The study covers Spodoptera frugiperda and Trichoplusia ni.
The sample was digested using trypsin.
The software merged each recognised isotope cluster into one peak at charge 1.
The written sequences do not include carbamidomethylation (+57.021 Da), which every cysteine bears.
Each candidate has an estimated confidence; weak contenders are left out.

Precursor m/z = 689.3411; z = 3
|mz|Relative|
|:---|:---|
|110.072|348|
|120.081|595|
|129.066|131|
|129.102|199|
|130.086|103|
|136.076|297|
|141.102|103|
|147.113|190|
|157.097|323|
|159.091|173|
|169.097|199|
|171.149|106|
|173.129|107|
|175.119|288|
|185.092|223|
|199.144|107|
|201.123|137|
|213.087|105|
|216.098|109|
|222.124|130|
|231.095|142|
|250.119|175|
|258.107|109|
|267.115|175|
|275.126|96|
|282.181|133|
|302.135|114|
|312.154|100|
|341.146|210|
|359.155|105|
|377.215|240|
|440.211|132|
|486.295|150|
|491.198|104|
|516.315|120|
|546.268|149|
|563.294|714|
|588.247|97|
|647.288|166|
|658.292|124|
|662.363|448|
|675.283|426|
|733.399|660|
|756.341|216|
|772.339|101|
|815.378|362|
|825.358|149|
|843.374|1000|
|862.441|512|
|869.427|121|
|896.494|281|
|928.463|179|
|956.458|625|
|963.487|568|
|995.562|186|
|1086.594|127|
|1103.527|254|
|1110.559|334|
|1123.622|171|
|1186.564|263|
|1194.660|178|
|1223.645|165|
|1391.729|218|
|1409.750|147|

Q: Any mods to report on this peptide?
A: No.

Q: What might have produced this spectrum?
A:
1. SPSEHHPALFTEAVWTTR (confidence 99%)

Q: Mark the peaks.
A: 110.072 is immonium H, 120.081 is immonium F, 141.102 is int. PA-CO, 157.097 is a2, 159.091 is immonium W, 169.097 is int. PA, 175.119 is y1, 185.092 is b2, 213.087 is int. TE-H2O, 231.095 is int. TE, 275.126 is int. HH, 282.181 is int. PAL, 302.135 is int. TEA, 377.215 is y3, 491.198 is int. SEHH, 546.268 is y4-NH3, 563.294 is y4, 647.288 is a6, 662.363 is y5, 675.283 is b6, 733.399 is y6, 772.339 is b7, 815.378 is a8, 825.358 is b8-H2O, 843.374 is b8, 862.441 is y7, 928.463 is a9, 956.458 is b9, 963.487 is y8, 1103.527 is b10, 1110.559 is y9, 1186.564 is b11-H2O, 1223.645 is y10, 1391.729 is y12

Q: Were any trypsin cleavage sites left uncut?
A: No missed sites.